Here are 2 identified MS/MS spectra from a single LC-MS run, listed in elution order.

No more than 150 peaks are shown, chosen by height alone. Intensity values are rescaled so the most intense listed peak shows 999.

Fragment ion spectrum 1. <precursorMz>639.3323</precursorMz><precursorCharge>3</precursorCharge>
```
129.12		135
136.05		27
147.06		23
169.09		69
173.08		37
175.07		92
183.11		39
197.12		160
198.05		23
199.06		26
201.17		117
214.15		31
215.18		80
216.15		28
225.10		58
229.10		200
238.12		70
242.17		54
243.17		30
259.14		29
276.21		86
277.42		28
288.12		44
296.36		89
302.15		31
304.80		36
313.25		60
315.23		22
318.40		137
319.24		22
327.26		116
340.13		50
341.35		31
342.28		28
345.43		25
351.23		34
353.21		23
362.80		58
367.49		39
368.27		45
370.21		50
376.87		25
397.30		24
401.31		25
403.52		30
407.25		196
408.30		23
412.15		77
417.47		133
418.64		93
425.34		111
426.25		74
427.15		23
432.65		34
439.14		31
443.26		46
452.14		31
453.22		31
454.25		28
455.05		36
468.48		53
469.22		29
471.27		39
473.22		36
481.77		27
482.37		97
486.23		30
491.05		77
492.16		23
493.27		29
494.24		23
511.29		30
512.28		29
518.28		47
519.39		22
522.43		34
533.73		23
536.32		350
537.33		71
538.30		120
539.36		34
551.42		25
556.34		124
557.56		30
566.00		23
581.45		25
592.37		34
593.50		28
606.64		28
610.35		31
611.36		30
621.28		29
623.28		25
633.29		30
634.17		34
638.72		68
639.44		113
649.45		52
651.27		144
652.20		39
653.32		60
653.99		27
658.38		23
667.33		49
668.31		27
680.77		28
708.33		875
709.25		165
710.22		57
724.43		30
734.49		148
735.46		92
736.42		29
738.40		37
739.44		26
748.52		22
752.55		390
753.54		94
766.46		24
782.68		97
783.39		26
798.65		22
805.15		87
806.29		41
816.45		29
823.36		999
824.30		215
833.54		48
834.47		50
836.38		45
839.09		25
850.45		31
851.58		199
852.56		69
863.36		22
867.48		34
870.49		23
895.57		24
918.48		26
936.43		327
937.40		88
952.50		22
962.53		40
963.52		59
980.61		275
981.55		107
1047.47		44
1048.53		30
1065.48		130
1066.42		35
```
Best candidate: IKVNTPVVEIDGDEMTR
Estimated probability: 99%
Matched peaks:
823.36	y7
708.33	y6
752.55	b7
536.32	y4
936.43	y8
980.61	b9
824.30	y7 M+1
851.58	b8
407.25	y3
709.25	y6 M+1
734.49	b7-H2O
651.27	y5
417.47	b8-H2O++
1065.48	y9
556.34	b5
538.30	b5-H2O or b10-H2O++
327.26	b6++
981.55	b9 M+1
753.54	b7 M+1
175.07	y1
937.40	y8 M+1
276.21	y2
537.33	y4 M+1
852.56	b8 M+1
313.25	a3
242.17	b2
652.20	y5 M+1
1066.42	y9 M+1
408.30	y3 M+1

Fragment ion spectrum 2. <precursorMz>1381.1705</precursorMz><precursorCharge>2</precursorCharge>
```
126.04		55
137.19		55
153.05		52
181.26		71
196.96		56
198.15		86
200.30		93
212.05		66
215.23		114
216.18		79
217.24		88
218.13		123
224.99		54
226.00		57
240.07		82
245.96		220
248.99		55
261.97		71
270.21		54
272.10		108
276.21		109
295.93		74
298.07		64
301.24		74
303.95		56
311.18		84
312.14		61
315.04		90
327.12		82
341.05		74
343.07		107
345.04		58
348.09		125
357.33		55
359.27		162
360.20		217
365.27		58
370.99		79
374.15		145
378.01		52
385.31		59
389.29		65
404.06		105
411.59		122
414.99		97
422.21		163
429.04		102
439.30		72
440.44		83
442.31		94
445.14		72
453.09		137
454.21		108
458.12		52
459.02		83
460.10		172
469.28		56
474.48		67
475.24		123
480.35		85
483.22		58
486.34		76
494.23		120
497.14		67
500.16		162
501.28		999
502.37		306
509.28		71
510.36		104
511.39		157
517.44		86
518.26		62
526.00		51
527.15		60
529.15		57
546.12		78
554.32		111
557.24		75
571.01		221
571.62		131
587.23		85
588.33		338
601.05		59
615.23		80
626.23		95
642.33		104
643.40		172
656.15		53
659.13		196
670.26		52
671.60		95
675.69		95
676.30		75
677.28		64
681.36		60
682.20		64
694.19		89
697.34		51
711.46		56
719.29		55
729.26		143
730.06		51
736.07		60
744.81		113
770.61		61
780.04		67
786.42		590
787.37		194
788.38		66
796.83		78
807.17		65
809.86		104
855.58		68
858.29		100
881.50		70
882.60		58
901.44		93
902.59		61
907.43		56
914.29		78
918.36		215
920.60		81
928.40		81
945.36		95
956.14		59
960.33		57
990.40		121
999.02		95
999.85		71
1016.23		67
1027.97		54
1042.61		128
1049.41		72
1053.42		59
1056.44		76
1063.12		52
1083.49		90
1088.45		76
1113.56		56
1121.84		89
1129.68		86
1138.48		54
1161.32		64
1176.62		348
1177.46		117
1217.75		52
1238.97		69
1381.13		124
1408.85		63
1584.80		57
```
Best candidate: NMITGAAQMDGAILVVSSTDGPMPQTR
Estimated probability: 99%
Matched peaks:
501.28	y4
786.42	y7
1176.62	y11
588.33	b6
502.37	y4 M+1
245.96	b2
918.36	b9
659.13	b7
460.10	b4
500.16	b5-NH3
359.27	b3
729.26	y6
218.13	a2
1177.46	y11 M+1
276.21	y2
404.06	y3
642.33	b7-NH3
442.31	b4-H2O
901.44	y8 or b9-NH3
615.23	y5-NH3
341.05	b3-H2O
483.22	y4-H2O
730.06	y6 M+1

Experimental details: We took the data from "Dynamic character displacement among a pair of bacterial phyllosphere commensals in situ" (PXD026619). Organisms in this study: Rhizobium sp. Leaf68 and Sphingomonas sp. Leaf257. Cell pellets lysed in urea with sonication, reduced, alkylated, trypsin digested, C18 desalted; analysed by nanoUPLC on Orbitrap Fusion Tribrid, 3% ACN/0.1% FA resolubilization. Proteolysis was carried out with trypsin. The instrument was Orbitrap Fusion, and the fragmentation method was HCD. Fragment tolerance: 0.5 m/z.